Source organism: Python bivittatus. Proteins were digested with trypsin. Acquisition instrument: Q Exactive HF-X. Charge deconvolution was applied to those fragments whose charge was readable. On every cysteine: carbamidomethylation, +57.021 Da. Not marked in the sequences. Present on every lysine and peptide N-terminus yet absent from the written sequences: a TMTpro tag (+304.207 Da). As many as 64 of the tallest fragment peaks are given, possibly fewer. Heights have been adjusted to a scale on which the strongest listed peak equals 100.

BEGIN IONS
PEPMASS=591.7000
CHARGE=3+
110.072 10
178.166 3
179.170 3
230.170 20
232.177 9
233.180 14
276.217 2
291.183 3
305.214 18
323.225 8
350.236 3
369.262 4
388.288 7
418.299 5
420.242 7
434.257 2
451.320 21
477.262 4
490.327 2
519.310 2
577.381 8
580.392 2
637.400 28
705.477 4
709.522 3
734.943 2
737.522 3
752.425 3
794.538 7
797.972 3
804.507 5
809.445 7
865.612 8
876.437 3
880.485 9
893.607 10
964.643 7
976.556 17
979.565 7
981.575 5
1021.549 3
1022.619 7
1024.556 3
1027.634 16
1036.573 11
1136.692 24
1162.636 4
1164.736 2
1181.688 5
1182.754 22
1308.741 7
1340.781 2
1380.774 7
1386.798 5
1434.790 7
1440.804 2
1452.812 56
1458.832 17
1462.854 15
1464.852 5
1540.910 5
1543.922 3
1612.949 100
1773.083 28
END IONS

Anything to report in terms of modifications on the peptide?
The answer is no.

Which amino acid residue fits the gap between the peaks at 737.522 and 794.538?
Gap of 57.016 observed, consistent with residue mass 57.021 for glycine (G).

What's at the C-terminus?
That is lysine (K).

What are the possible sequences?
KGVAGDWK, confident

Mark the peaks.
y1 at 451.32, y2 at 637.40, y3 at 752.43, y4 at 809.45, y5 at 880.49, y7 at 1036.57, b1 at 737.52, b1 2+ at 369.26, b2 at 794.54, b3 at 893.61, b4 at 964.64, b6 at 1136.69, a1 at 709.52, a3 at 865.61, precursor at 1773.08, cleaved tag at 305.21

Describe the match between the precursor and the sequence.
Error in ppm: +0.9 (calculated m/z 591.6995).

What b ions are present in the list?
b1, b2, b3, b4 and b6.

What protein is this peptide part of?
Sulfotransferase (LOC103053992, A0A9F5MP40), residues 201 to 208 (shared; other genes: 1).

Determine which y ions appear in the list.
y1, y2, y3, y4, y5 and y7.